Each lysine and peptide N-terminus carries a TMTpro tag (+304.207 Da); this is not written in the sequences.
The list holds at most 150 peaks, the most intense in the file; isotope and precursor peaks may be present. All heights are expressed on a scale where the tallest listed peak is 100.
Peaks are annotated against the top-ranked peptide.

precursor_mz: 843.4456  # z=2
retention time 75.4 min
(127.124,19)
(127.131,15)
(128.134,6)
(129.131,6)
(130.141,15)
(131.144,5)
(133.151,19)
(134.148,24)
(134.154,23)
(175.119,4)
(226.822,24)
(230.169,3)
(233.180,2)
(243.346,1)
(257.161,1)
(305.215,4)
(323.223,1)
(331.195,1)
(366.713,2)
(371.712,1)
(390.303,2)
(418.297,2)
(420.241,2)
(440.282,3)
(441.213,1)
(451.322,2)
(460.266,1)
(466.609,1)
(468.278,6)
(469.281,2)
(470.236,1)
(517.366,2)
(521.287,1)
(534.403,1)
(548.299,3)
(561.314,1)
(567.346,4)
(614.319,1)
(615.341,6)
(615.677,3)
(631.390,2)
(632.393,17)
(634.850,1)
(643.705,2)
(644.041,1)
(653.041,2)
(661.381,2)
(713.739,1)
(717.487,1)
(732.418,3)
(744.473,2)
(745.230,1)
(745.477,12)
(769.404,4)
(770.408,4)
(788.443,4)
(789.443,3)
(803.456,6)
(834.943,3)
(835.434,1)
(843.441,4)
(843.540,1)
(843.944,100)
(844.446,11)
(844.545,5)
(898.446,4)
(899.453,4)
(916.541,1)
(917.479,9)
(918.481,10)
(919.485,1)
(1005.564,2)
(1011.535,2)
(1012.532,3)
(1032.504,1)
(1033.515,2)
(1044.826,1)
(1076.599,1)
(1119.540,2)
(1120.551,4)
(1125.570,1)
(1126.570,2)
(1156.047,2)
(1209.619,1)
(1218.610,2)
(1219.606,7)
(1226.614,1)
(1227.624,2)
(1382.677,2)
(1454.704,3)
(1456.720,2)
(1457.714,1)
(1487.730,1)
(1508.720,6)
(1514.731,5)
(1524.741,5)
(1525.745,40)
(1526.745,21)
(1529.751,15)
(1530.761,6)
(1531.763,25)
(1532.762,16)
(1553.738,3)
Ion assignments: reporter ion (127.124), reporter ion (127.131), reporter ion (128.134), reporter ion (129.131), reporter ion (130.141), reporter ion (131.144), reporter ion (133.151), reporter ion (134.148), reporter ion (134.154), y1 (175.119), y2-NH3 (257.161), tag ion (305.215), a1 (440.282), y3 (460.266), b1 (468.278), b1 isotope (469.281), y4 (561.314), b2 (567.346), b4 (769.404), b4 isotope (770.408), y6 (788.443), y6 isotope (789.443), p++ (843.441), b5 (898.446), b5 isotope (899.453), y7 (917.479), y7 isotope (918.481), y7 2nd isotope (919.485), b6 (1011.535), y8 (1032.504), y9 (1119.540), b7 (1125.570), y10 (1218.610), b8 (1226.614)
Candidates:
- YVSDELNTWVR (99%)
Modifications: only the fixed ones; Formula: C70[13C]7H117N17[15N]2O23; Monoisotopic mass: 1684.8745 Da; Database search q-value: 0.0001; Observed mass: 1684.877 Da

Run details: Cleaved with trypsin. The experiment used Orbitrap Fusion Lumos as its mass spectrometer.